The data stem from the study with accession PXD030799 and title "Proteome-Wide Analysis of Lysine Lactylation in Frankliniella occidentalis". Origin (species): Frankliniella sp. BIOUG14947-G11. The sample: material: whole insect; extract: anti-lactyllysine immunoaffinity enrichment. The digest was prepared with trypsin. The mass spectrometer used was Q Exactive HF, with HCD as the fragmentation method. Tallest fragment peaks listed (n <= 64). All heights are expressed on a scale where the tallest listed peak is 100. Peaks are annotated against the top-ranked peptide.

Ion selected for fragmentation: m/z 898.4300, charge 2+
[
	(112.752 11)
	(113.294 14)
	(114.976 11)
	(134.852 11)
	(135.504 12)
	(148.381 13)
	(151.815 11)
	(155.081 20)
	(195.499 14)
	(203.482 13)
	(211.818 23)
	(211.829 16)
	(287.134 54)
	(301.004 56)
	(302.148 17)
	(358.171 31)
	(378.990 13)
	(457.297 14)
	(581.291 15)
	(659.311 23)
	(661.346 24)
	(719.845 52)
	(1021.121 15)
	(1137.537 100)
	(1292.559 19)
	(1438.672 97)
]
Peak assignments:
  661.35 y5
  1137.54 y9
  1438.67 y12 +PGF
  719.85 y12^2
  287.13 b3 +TGQ
  358.17 b4 +A
  659.31 b7 +PGF
  155.08 int(PG)
  302.15 int(PGF)
Sequence: TGQAPGFPYTDANK[+72.0211]EK
P(correct): 35%
Not ruled out: -
Precursor neutral mass: 1794.845 Da